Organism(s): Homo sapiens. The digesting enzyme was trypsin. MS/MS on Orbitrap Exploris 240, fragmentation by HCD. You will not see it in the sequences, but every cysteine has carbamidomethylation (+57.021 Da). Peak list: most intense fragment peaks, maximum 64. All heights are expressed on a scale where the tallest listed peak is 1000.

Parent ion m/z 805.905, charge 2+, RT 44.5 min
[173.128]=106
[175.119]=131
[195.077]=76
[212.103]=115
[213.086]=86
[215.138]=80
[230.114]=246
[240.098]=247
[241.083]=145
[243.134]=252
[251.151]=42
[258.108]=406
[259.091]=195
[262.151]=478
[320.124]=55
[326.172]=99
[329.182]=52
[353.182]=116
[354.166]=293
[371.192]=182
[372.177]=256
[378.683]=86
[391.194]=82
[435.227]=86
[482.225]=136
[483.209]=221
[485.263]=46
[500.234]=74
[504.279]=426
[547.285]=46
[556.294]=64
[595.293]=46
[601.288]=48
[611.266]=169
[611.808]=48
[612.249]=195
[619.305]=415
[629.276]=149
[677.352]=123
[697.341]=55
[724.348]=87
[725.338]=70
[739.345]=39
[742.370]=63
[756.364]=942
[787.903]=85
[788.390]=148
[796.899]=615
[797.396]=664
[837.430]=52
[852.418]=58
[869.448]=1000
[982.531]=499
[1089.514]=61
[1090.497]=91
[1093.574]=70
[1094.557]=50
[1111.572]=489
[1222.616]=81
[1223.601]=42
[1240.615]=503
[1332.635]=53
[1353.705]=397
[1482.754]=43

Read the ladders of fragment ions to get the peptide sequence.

The neutral mass is 1609.795 Da for the 2+ precursor at m/z 805.905.

The y series is read from the C-terminus and starts from water plus a proton (19.018):
y1 175.119: +156.101 = R
y2 262.151: +87.032 = S
y3 391.194: +129.043 = E
y4 504.279: +113.085 = L/I
y5 619.305: +115.026 = D
y6 756.364: +137.059 = H
y7 869.448: +113.084 = L/I
y8 982.531: +113.083 = L/I
y9 1111.572: +129.041 = E
y10 1240.615: +129.043 = E
y11 1353.705: +113.090 = L/I
y12 1482.754: +129.049 = E
Delta (MH+ - last y): 128.05 = Q

b-ion series, N-terminus onward, starting at 1.007 (a proton):
b2 258.108: +257.101 = a gap consistent with A + W, or C(+57.02) + P, or E + Q
b3 371.192: +113.084 = L/I
b4 500.234: +129.042 = E
b5 629.276: +129.042 = E

The matching peptide is QELEEILHDLESR; 1609.795 Da is its calculated mass. The steps do not tell L from I, so the letters chosen there are not shown by the ladders.

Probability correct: 0.99
Annotation: 175.119 y1, 215.138 int. EL-CO, 230.114 a2, 240.098 b2-H2O, 241.083 b2-NH3, 243.134 int. EL, 251.151 int. LH, 258.108 b2, 259.091 int. EE, 262.151 y2, 353.182 b3-H2O, 354.166 b3-NH3, 371.192 b3, 372.177 int. ELE, 378.683 y6^2, 391.194 y3, 435.227 y7^2, 482.225 b4-H2O, 483.209 b4-NH3, 485.263 int. LEEI, 500.234 b4, 504.279 y4, 547.285 y9-H2O^2, 556.294 y9^2, 601.288 y5-H2O, 611.266 b5-H2O, 611.808 y10-H2O^2, 612.249 b5-NH3, 619.305 y5, 629.276 b5, 677.352 y11^2, 724.348 b6-H2O, 725.338 b6-NH3, 739.345 y6-NH3, 756.364 y6, 796.899 prec-H2O^2, 797.396 prec-NH3^2, 837.430 b7-H2O, 852.418 y7-NH3, 869.448 y7, 982.531 y8, 1089.514 b9-H2O, 1090.497 b9-NH3, 1094.557 y9-NH3, 1111.572 y9, 1222.616 y10-H2O, 1223.601 y10-NH3, 1240.615 y10, 1332.635 b11-NH3, 1353.705 y11, 1482.754 y12